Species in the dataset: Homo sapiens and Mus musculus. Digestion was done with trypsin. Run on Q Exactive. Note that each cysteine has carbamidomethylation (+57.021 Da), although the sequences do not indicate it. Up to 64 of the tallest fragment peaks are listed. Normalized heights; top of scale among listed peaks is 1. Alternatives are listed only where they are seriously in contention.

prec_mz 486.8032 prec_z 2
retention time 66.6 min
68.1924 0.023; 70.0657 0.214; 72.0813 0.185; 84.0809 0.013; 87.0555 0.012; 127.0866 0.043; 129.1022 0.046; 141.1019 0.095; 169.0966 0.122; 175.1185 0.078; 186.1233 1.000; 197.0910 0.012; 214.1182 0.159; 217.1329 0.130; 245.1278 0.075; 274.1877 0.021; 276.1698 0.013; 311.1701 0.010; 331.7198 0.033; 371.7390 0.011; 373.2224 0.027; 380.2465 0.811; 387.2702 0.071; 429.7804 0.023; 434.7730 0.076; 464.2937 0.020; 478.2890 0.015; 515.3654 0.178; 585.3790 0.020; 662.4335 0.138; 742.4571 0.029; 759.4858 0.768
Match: NVPFKIVR (confident)
Modified residues: none
Explained intensity: 90%
Cleavages seen: 7 of 7
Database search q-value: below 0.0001
Measured neutral mass: 971.592 Da
Order taken from the database: none
Peaks accounted for: a2 at 186.1233, y6++ at 380.2465, y6 at 759.4858, immonium P at 70.0657, immonium V at 72.0813, y4 at 515.3654, b2 at 214.1182, y5 at 662.4335, PF-CO internal at 217.1329, y1 at 175.1185, PF internal at 245.1278, y3 at 387.2702, y5++ at 331.7198, y6-NH3 at 742.4571, PFK internal at 373.2224, y7++ at 429.7804, y2 at 274.1877, precursor-NH3++ at 478.2890, FK internal at 276.1698, immonium K-NH3 at 84.0809, a1 at 87.0555, b2-NH3 at 197.0910, b3 at 311.1701